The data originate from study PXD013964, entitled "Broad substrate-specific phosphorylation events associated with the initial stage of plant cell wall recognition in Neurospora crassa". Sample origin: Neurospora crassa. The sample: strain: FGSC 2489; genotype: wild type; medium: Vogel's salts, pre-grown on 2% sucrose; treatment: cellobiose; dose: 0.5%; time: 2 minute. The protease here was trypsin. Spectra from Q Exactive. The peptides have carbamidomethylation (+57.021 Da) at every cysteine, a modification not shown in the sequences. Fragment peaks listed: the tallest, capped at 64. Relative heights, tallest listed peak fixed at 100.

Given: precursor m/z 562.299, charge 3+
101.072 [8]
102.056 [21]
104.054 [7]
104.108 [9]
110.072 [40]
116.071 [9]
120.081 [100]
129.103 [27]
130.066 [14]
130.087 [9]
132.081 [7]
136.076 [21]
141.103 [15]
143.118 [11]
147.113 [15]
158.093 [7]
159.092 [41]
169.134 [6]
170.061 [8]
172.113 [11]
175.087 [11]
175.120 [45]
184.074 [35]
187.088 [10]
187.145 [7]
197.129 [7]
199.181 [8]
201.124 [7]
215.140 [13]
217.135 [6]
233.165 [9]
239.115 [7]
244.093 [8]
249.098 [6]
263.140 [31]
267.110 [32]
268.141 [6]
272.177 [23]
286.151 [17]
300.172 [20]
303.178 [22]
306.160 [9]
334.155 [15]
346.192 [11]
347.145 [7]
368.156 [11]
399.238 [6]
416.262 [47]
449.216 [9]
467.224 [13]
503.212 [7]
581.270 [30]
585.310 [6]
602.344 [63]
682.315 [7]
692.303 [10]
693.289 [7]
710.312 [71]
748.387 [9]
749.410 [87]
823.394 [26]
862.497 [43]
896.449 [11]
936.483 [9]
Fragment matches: 175.12 is y1, 303.18 is y2, 416.26 is y3, 602.34 is y4, 749.41 is y5, 862.50 is y6, 267.11 is b2, 368.16 is b3, 467.22 is b4, 581.27 is b5, 710.31 is b6, 823.39 is b7, 936.48 is b8, 158.09 is y1-NH3, 286.15 is y2-NH3, 399.24 is y3-NH3, 585.31 is y4-NH3, 249.10 is b2-H2O, 449.22 is b4-H2O, 692.30 is b6-H2O, 693.29 is b6-NH3, 347.15 is b6-NH3++, 239.12 is a2, 682.32 is a6, 201.12 is int TV, 244.09 is int NE, 272.18 is int WI-CO, 300.17 is int WI, 306.16 is int FW-CO, 334.16 is int FW, 101.07 is imm. Q, 102.06 is imm. E, 110.07 is imm. H, 120.08 is imm. F, 159.09 is imm. W
Shortlist:
* HETVNELLFWIQR | 99%
Calculated monoisotopic mass: 1683.8733 Da; Intensity explained: 71%; Cleavages seen: 11 of 12; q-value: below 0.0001; Protein: Small ribosomal subunit protein mS27 (mrp13, Q7RYW7); Protein positions: 188-200; Order not fixed by the main ion series: H1-E2